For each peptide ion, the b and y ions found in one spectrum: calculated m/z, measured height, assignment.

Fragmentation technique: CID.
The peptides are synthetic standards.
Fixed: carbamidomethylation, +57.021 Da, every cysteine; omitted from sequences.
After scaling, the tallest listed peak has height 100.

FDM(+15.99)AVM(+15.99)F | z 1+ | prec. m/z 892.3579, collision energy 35
-----
- 263.103, 3 b2
- 313.122, 6 y2
- 410.138, 11 b3
- 412.190, 8 y3
- 481.175, 23 b4
- 483.227, 4 y4
- 580.244, 100 b5
- 630.263, 11 y5
- 727.279, 90 b6
- 745.290, 2 y6
-----

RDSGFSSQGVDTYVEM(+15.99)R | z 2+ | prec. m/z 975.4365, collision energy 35
-----
- 750.342, 50 b14^2+
- 814.376, 60 y6
- 1136.497, 100 b11
- 1628.719, 20 b15
-----

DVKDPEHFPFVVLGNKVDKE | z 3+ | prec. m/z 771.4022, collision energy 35
-----
- 276.155, 6 y2
- 343.198, 4 b3
- 391.182, 3 y3
- 411.193, 4 b7^2+
- 451.751, 3 y8^2+
- 458.225, 22 b4
- 484.727, 5 b8^2+
- 490.251, 3 y4
- 501.285, 3 y9^2+
- 533.254, 2 b9^2+
- 550.819, 1 y10^2+
- 555.277, 1 b5
- 606.788, 5 b10^2+
- 618.346, 3 y5
- 624.353, 4 y11^2+
- 656.322, 18 b11^2+
- 672.880, 21 y12^2+
- 684.320, 9 b6
- 705.856, 21 b12^2+
- 746.414, 6 y13^2+
- 762.398, 17 b13^2+
- 789.410, 29 y7
- 790.909, 5 b14^2+
- 814.943, 7 y14^2+
- 821.379, 8 b7
- 847.930, 3 b15^2+
- 879.465, 2 y15^2+
- 902.494, 15 y8
- 911.978, 9 b16^2+
- 927.991, 100 y16^2+
- 961.512, 7 b17^2+
- 968.447, 16 b8
- 985.505, 56 y17^2+
- 1001.563, 15 y9
- 1019.026, 16 b18^2+
- 1049.552, 12 y18^2+
- 1065.500, 1 b9
- 1083.073, 8 b19^2+
- 1100.631, 4 y10
- 1247.699, 2 y11
- 1311.637, 3 b11
- 1344.752, 10 y12
- 1410.705, 2 b12
- 1491.821, 1 y13
- 1580.811, 1 b14
-----

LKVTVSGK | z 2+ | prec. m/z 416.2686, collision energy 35
-----
- 147.113, 1 y1
- 204.134, 1 y2
- 242.186, 20 b2
- 246.145, 1 y5^2+
- 291.166, 3 y3
- 341.255, 9 b3
- 343.216, 2 b7^2+
- 359.727, 20 y7^2+
- 390.235, 4 y4
- 442.302, 1 b4
- 491.282, 22 y5
- 541.371, 2 b5
- 590.351, 100 y6
- 628.403, 1 b6
- 685.424, 2 b7
- 718.446, 6 y7
-----

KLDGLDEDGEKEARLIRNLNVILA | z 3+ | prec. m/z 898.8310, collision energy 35
-----
- 357.213, 8 b3
- 527.319, 5 b5
- 642.419, 11 y6
- 647.919, 2 y11^2+
- 683.438, 24 y12^2+
- 747.959, 4 y13^2+
- 756.461, 2 y7
- 771.388, 4 b7
- 778.881, 6 b14^2+
- 812.007, 31 y14^2+
- 835.423, 2 b15^2+
- 876.528, 3 y15^2+
- 886.415, 13 b8
- 905.039, 60 y16^2+
- 912.562, 3 y8
- 962.552, 20 y17^2+
- 970.016, 2 b17^2+
- 1025.647, 2 y9
- 1027.037, 54 b18^2+
- 1072.479, 6 b10
- 1083.579, 1 b19^2+
- 1084.587, 42 y19^2+
- 1138.731, 3 y10
- 1141.129, 13 y20^2+
- 1169.640, 100 y21^2+
- 1190.135, 8 b21^2+
- 1200.574, 1 b11
- 1227.153, 82 y22^2+
- 1246.677, 16 b22^2+
- 1283.695, 41 y23^2+
- 1329.617, 5 b12
- 1365.869, 2 y12
-----

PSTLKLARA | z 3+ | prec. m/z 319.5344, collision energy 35
-----
- 185.092, 3 b2
- 215.642, 22 y4^2+
- 246.156, 14 y2
- 264.163, 2 b5^2+
- 279.690, 4 y5^2+
- 286.140, 6 b3
- 336.232, 2 y6^2+
- 386.756, 17 y7^2+
- 399.224, 9 b4
- 430.277, 100 y4
- 527.319, 7 b5
- 558.372, 3 y5
-----

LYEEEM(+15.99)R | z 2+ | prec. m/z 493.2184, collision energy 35
-----
- 175.119, 1 y1
- 277.155, 27 b2
- 322.154, 4 y2
- 406.197, 8 b3
- 436.676, 8 y6^2+
- 451.197, 8 y3
- 535.240, 3 b4
- 580.240, 20 y4
- 664.282, 2 b5
- 709.282, 100 y5
- 872.345, 7 y6
-----